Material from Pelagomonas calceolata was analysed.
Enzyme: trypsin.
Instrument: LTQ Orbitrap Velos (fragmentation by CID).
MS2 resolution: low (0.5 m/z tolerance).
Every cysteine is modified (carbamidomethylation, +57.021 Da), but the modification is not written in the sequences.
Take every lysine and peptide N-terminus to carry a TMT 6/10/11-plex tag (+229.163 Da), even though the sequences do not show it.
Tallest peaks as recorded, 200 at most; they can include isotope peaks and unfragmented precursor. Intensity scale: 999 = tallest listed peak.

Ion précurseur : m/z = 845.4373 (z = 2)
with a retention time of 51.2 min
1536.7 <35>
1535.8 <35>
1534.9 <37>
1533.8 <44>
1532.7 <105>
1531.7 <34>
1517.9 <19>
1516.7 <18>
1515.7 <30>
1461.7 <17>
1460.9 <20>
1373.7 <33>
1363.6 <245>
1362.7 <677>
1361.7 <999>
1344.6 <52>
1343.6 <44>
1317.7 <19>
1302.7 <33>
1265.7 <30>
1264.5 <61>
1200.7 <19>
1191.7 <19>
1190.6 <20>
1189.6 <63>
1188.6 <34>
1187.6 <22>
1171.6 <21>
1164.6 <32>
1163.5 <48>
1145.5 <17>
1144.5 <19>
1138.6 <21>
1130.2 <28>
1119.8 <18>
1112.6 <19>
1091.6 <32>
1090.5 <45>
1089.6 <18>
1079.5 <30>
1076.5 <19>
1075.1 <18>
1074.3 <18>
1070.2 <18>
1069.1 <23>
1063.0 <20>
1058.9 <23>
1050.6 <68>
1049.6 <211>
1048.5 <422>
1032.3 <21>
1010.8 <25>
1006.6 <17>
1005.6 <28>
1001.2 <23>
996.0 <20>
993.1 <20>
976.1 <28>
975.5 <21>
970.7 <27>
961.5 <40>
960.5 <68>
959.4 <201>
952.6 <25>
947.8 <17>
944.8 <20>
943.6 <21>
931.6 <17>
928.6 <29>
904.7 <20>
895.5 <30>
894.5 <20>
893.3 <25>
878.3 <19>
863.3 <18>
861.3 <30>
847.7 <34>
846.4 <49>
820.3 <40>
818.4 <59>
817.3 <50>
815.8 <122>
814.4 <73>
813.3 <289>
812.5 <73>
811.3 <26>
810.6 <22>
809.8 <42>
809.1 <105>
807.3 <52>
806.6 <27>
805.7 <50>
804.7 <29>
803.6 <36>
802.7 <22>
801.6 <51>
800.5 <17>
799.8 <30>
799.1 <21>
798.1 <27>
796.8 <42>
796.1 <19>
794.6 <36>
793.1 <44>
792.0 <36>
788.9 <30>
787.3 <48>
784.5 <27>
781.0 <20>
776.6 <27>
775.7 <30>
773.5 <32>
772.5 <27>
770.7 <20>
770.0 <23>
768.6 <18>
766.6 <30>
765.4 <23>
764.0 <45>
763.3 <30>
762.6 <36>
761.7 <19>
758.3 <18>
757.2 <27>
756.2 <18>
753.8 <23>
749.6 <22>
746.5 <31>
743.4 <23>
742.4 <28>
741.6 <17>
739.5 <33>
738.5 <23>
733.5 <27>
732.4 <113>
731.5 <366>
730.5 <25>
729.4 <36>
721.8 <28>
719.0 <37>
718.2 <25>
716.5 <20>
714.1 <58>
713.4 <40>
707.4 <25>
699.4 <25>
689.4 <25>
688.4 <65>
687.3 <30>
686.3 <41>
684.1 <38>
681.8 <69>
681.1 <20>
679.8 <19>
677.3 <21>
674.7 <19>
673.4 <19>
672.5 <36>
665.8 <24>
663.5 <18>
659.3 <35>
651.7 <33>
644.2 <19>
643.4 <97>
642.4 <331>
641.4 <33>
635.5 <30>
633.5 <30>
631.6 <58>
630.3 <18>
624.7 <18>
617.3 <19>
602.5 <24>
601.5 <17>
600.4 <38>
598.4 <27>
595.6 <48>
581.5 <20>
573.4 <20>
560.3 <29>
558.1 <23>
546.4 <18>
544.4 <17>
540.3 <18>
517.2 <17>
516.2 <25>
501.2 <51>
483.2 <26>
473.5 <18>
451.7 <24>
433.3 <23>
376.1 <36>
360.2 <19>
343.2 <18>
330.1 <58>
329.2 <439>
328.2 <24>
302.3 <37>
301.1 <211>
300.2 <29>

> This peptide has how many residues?
Residues: 14.

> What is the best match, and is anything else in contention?
VPTDSDDMVIAAAR
Certainty: 99%
Also possible: none

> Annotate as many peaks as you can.
y3-NH3+ (300.2), a1+ (301.1), b1+ (329.2), y6+ (600.4), y6+ 13C (601.5), b4+ (642.4), b4+ 13C (643.4), b5+ (729.4), y7+ (731.5), y7+ 13C (732.4), b7+ (959.4), b7+ 13C (960.5), y10+ (1048.5), y10+ 13C (1049.6), b8+ (1090.5), b8+ 13C (1091.6), y11+ (1163.5), y11+ 13C (1164.6), b9-H2O+ (1171.6), b9+ (1189.6), b9+ 13C (1190.6), b10+ (1302.7), y13-H2O+ (1343.6), y13-NH3+ (1344.6), y13+ (1361.7), y13+ 13C (1362.7), b11+ (1373.7), b13+ (1515.7), b13+ 13C (1516.7)

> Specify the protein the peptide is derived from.
DUF1995 domain-containing protein (PECAL_1P08020, A0A8J2SBH7), residues 42 to 55.

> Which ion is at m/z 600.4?
m/z 600.4 is y6+: the last 6 residues (VIAAAR), charge 1+.